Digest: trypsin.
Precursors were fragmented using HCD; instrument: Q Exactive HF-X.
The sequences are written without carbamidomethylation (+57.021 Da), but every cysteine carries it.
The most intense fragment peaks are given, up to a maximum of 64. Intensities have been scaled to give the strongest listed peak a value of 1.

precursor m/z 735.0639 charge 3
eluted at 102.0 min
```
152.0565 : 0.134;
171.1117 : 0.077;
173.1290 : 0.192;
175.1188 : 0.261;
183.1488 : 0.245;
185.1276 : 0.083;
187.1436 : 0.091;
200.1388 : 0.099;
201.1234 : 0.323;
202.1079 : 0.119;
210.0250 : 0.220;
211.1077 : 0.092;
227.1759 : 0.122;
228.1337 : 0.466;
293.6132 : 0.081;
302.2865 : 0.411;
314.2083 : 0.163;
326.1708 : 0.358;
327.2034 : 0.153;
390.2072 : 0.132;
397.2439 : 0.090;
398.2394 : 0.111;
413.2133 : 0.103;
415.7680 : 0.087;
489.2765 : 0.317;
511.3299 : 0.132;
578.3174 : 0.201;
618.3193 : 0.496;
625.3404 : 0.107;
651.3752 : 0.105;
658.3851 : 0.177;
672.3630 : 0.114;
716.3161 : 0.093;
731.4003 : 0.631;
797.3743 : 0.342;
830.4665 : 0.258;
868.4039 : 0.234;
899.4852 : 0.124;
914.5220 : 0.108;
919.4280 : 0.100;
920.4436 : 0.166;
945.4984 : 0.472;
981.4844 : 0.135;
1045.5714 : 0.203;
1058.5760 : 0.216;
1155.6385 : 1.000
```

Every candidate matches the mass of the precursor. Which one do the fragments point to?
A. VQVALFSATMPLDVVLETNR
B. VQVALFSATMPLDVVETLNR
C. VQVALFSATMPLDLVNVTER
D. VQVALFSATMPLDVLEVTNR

Option D. The b and y ion matches total 13 for A, 12 for B, 12 for C and 15 for D.

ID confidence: 99%
Matched peaks:
171.1117 internal VA
173.1290 internal VT-CO
175.1188 y1
185.1276 internal AL
200.1388 a2
201.1234 internal VT
211.1077 b2-NH3
228.1337 b2
326.1708 internal PLD
327.2034 b3
390.2072 y3
398.2394 b4
489.2765 y4
511.3299 b5
578.3174 y10(2+)
618.3193 y5
658.3851 b6
731.4003 y6
830.4665 y7
899.4852 b9-H2O
945.4984 y8
1058.5760 y9
1155.6385 y10